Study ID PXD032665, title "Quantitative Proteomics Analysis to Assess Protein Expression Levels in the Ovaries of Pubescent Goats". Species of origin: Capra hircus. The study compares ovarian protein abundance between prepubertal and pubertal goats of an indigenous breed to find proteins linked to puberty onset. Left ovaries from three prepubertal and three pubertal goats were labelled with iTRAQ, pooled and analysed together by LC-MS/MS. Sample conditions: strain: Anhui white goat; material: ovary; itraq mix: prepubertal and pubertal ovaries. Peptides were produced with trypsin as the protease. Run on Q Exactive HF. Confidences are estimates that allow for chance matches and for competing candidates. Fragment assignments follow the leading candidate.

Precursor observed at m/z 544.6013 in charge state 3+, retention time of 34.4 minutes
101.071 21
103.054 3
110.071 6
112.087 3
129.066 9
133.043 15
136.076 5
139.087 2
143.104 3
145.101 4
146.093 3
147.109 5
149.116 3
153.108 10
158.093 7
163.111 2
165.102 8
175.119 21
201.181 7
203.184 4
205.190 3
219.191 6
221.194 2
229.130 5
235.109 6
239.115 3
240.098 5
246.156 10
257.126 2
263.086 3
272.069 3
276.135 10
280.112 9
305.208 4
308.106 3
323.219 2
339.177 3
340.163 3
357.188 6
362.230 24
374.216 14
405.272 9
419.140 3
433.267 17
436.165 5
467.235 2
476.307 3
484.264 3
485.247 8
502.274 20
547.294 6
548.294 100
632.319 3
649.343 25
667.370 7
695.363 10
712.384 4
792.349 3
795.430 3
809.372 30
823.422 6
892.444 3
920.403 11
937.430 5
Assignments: {"101.071": "immonium Q", "112.087": "immonium R-NH3", "133.043": "immonium C(cam)", "158.093": "y1-NH3+", "175.119": "y1+", "229.130": "y2-NH3+", "246.156": "y2+", "257.126": "int QQ", "276.135": "int FQ", "280.112": "int C(+57.02)F-CO", "308.106": "int C(+57.02)F", "357.188": "y3-NH3+", "362.230": "b1+", "374.216": "y3+", "405.272": "a2+", "433.267": "b2+", "436.165": "int FQC(+57.02)", "484.264": "y4-H2O+", "485.247": "y4-NH3+", "502.274": "y4+", "548.294": "b3+", "632.319": "y5-NH3+", "649.343": "y5+", "667.370": "a4+", "695.363": "b4+", "792.349": "y6-NH3+", "795.430": "a5+", "809.372": "y6+", "823.422": "b5+", "920.403": "y7-NH3+", "937.430": "y7+"}
Suggested sequence: (+304.21)-GADFQC(+57.02)FQQAR
How sure: very high
Also possible: none close
Modified residues: an iTRAQ 8-plex tag on the N-terminus and carbamidomethylation on C6
Elemental formula: C63[13C]7H106N21[15N]O21S
Bonds covered: 10 of 10
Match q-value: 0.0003